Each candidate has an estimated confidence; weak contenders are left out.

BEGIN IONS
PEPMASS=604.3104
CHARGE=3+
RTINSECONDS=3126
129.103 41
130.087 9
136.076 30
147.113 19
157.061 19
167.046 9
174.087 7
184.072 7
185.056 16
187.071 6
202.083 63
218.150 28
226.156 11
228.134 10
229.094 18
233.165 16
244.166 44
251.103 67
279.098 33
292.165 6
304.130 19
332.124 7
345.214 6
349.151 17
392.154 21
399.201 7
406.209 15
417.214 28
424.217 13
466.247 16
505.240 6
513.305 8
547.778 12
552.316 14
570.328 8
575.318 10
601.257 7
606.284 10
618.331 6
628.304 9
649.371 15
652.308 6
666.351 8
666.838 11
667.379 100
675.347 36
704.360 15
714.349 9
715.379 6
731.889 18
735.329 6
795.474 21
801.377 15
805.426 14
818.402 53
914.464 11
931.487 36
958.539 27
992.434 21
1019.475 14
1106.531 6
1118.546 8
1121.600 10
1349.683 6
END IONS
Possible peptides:
  SNFINNYYKPGPATPK, 99%
Modified residues: none
Error: +2.4 ppm
Explained intensity: 55%
Bonds covered: 13 of 15
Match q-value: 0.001
Peptide ends: one end was not made by the enzyme
Annotated peaks:
* 129.103 = y1-H2O
* 130.087 = y1-NH3
* 136.076 = imm Y
* 147.113 = y1
* 174.087 = a2
* 184.072 = b2-H2O
* 185.056 = b2-NH3
* 202.083 = b2
* 226.156 = y2-H2O
* 228.134 = internal IN
* 229.094 = internal NN
* 244.166 = y2
* 292.165 = internal YK
* 332.124 = b3-NH3
* 345.214 = y3
* 349.151 = b3
* 392.154 = internal NNY
* 424.217 = internal PGPAT
* 505.240 = internal INNY
* 513.305 = y5
* 552.316 = y6-H2O
* 570.328 = y6
* 618.331 = y11^2
* 649.371 = y7-H2O
* 666.838 = y12-NH3^2
* 667.379 = y7
* 675.347 = y12^2
* 731.889 = y13^2
* 795.474 = y8
* 805.426 = y14^2
* 958.539 = y9
* 1121.600 = y10
* 1349.683 = y12

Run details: The sample is from Segatella baroniae B14. Sample details: strain: B14; material: cells; medium: M2-B. Cleaved with trypsin. These are HCD spectra acquired on Q Exactive HF.